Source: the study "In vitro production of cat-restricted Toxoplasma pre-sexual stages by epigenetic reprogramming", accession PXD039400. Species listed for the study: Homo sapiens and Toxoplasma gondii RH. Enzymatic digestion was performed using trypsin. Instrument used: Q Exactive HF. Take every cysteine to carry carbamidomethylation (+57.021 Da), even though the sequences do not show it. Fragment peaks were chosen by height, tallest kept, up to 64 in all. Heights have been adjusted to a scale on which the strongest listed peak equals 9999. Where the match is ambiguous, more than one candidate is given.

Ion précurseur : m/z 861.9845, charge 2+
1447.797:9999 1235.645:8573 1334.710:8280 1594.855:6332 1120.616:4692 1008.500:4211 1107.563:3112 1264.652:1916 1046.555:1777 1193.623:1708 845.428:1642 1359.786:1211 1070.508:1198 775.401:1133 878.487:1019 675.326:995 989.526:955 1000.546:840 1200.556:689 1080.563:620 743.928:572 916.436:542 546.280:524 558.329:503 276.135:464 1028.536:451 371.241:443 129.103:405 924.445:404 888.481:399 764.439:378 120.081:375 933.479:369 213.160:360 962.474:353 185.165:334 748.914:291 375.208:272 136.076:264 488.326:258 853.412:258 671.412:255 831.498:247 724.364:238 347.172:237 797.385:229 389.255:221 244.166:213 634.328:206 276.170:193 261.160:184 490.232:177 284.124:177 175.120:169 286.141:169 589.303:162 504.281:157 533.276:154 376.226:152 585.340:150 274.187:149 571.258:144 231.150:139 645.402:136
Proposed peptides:
- KFLVDIERPLFQAF (confident, 99%)
Modifications: none; Calculated mass: 1721.9505 Da; Precursor error: +2.3 ppm; Species: Toxoplasma gondii; Residues the ladder does not order: I6-E7, R8-Q12, A13-F14
Marked peaks: 878.487 (y7) | 1120.616 (y9) | 1235.645 (y10) | 1334.710 (y11) | 1447.797 (y12) | 1594.855 (y13) | 276.170 (b2) | 389.255 (b3) | 488.326 (b4) | 743.928 (b12++) | 347.172 (y3-H2O) | 989.526 (y8-H2O) | 371.241 (b3-H2O) | 585.340 (b5-H2O) | 185.165 (int LV-CO) | 213.160 (int LV) | 261.160 (int FL) | 276.135 (int FQ) | 120.081 (Imm-F)